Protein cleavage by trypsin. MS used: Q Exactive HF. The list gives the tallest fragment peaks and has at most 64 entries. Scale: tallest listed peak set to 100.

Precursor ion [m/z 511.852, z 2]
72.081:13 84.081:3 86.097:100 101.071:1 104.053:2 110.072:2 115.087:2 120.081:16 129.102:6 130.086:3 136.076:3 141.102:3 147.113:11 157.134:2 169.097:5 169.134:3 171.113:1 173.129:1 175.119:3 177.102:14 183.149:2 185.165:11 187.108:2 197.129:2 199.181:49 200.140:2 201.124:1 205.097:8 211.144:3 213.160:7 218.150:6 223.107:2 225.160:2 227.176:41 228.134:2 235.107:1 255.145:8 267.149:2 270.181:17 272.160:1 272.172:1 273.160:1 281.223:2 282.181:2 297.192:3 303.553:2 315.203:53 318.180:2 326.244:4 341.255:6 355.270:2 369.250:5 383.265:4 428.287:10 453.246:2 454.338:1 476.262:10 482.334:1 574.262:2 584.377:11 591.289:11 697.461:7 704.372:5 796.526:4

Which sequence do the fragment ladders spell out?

The precursor m/z of 511.852 at charge 2+ translates to a neutral mass of 1021.689 Da.

The y-ion series, read from the C-terminus, with a start of 19.018 (water plus a proton):
y1 147.113: +128.095 = K
y2 218.150: +71.037 = A
y3 315.203: +97.053 = P
y4 428.287: +113.084 = L/I
y? 584.377: +156.090 = a mass that would fit R, or G + V
y? 697.461: +113.084 = L/I
y? 796.526: +99.065 = V
From the final y ion to the whole peptide (MH+): 226.17 = maybe L/I + L/I

b fragments, read from the N-terminus, starting with one proton (1.007):
b2 227.176: +226.169 = maybe L/I + L/I
b3 326.244: +99.068 = V

These singly charged ions give only part of the sequence: [gap 226.169]VL[gap 156.090]LPAK. Read L as L or I.

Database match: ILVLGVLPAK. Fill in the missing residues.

The gap of 226.169 is IL, calculated 226.168.
The gap of 156.090 is GV, calculated 156.090.
Calculated mass 1021.690 Da; observed 1021.689 Da.

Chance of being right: 0.99
Labelled peaks: 86.097 = imm(L/I) | 315.203 = y3 | 199.181 = a2 | 227.176 = b2 | 270.181 = internal VLG | 72.081 = imm(V) | 147.113 = y1 | 185.165 = internal LV-CO | 584.377 = y6 | 428.287 = y4 | 213.160 = internal LV | 697.461 = y7 | 129.102 = y1-H2O | 218.150 = y2 | 169.097 = internal PA | 369.250 = internal VLGV | 796.526 = y8 | 383.265 = internal LVLG | 326.244 = b3 | 141.102 = internal PA-CO | 130.086 = y1-NH3 | 297.192 = y3-H2O | 84.081 = imm(K-NH3) | 211.144 = internal LP | 183.149 = internal LP-CO | 282.181 = internal LPA | 200.140 = y2-H2O | 171.113 = internal LG | 201.124 = y2-NH3